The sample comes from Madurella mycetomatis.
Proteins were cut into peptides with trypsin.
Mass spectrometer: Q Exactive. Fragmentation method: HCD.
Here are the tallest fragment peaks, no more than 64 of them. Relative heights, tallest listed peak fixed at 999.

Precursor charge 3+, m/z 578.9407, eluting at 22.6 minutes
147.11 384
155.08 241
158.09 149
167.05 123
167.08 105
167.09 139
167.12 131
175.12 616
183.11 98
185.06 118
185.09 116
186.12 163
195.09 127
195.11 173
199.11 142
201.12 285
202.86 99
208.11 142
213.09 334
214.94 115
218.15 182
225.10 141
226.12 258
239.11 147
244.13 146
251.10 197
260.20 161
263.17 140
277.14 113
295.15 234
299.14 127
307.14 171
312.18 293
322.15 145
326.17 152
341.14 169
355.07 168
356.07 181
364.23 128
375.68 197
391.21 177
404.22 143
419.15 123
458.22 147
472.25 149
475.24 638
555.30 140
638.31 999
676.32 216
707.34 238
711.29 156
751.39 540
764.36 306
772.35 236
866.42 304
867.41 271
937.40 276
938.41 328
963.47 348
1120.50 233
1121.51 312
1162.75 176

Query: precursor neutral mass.
1733.800 Da, found by subtracting 1.00728 from the m/z and multiplying the difference by 3.

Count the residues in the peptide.
14 residues long.

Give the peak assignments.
[(175.12, "y1 +R"), (312.18, "y2 +H"), (475.24, "y3 +Y"), (638.31, "y4 +Y"), (751.39, "y5 +I"), (866.42, "y6 +D"), (963.47, "y7 +P"), (772.35, "b7"), (158.09, "y1-NH3"), (295.15, "y2-NH3"), (458.22, "y3-NH3"), (201.12, "a2"), (326.17, "int. PDI")]

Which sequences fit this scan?
  LDKNADDPDIYYHR: almost certain, 99%

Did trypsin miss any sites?
1 missed, following K3.

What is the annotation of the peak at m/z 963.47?
The signal at m/z 963.47 is annotated y7: the last 7 residues (PDIYYHR), charge 1+.

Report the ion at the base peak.
At m/z 638.31 the ion is y4, which denotes the last 4 residues (YYHR), charge 1+.